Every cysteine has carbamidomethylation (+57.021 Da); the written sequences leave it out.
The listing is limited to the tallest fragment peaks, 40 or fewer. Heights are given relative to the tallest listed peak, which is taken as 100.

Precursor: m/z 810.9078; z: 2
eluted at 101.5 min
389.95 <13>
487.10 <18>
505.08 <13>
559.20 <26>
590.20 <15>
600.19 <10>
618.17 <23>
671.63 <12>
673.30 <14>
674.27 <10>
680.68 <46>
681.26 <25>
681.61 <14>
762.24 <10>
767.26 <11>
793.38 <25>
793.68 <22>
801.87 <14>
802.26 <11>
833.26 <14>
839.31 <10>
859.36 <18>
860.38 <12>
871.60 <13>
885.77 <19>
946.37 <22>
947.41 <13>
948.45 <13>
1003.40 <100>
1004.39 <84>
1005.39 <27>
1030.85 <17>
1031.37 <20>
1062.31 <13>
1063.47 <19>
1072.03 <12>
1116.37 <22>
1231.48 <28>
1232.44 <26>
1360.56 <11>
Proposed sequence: FLEN[Deamidated]LGSWNPMLAK (prob. 0.98)
Theoretical neutral mass: 1619.8018 Da
Error: -0.4 ppm
Explained intensity: 55%
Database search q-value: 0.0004
Measured neutral mass: 1619.801 Da
Order not fixed by the main ion series: F1-L2, P10-K14
Identified fragments: [(1003.40, "y9"), (680.68, "y12(2+)"), (1231.48, "y11"), (559.20, "y5"), (1232.44, "y11 M+1"), (618.17, "b5"), (946.37, "y8"), (1116.37, "y10"), (859.36, "y7"), (487.10, "b4-18"), (590.20, "a5"), (801.87, "p-18(2+)"), (673.30, "y6"), (948.45, "b8"), (947.41, "y8 M+1"), (505.08, "b4"), (1062.31, "b9"), (860.38, "y7 M+1"), (1360.56, "y12"), (600.19, "b5-18"), (762.24, "b7")]

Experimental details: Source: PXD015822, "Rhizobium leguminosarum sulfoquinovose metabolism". The biological source of the sample is Rhizobium cf. leguminosarum. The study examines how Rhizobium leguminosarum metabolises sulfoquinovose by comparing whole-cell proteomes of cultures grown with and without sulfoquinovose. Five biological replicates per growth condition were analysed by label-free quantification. Experimental condition: material: whole cell lysate; treatment: sulfoquinovose. Digest: trypsin. Acquired on LTQ Orbitrap Elite with CID. Fragment masses are of low resolution, good to about 0.5 m/z.